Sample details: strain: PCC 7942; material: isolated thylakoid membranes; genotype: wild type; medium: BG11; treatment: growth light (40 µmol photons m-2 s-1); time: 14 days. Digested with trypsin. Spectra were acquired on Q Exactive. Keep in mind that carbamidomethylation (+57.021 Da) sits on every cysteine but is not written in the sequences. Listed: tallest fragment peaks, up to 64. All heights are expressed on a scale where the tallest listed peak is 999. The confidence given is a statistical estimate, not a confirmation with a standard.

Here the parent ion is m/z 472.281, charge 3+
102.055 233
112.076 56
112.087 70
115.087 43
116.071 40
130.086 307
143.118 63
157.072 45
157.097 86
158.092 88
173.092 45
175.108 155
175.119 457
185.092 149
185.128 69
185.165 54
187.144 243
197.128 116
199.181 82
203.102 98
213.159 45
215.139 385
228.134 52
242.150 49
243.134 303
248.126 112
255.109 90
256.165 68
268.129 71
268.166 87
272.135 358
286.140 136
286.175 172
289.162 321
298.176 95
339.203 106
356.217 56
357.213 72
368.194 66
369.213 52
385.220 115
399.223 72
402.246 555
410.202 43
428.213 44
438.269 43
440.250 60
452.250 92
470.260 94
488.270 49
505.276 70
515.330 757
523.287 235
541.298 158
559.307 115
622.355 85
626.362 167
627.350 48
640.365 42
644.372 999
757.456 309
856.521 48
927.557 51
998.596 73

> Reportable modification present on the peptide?
No, none.

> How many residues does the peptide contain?
It has 13 residues.

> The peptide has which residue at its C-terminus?
Arginine, R.

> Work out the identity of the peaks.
{"175.119": "y1", "289.162": "y2", "402.246": "y3", "515.330": "y4", "644.372": "y5", "757.456": "y6", "856.521": "y7", "927.557": "y8", "998.596": "y9", "203.102": "b2", "488.270": "b5", "559.307": "b6", "158.092": "y1-NH3", "272.135": "y2-NH3", "385.220": "y3-NH3", "626.362": "y5-H2O", "627.350": "y5-NH3", "185.092": "b2-H2O", "286.140": "b3-H2O", "399.223": "b4-H2O", "470.260": "b5-H2O", "541.298": "b6-H2O", "640.365": "b7-H2O", "175.108": "a2", "185.128": "LA internal", "185.165": "VI-CO internal", "187.144": "TL-CO internal", "197.128": "TL-H2O internal", "213.159": "VI internal", "215.139": "TL internal", "228.134": "IN internal", "242.150": "AAV internal", "243.134": "IE internal", "256.165": "LAA internal", "268.166": "TLA-H2O internal", "286.175": "TLA internal", "356.217": "IEL internal", "357.213": "TLAA internal", "102.055": "imm. E", "112.087": "imm. R-NH3"}

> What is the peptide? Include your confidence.
  TTTLAAVIELINR, 99%

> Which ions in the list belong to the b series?
b2, b5 and b6.

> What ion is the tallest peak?
mz=644.372; ion=y5; description=the last 5 residues (ELINR), charge 1+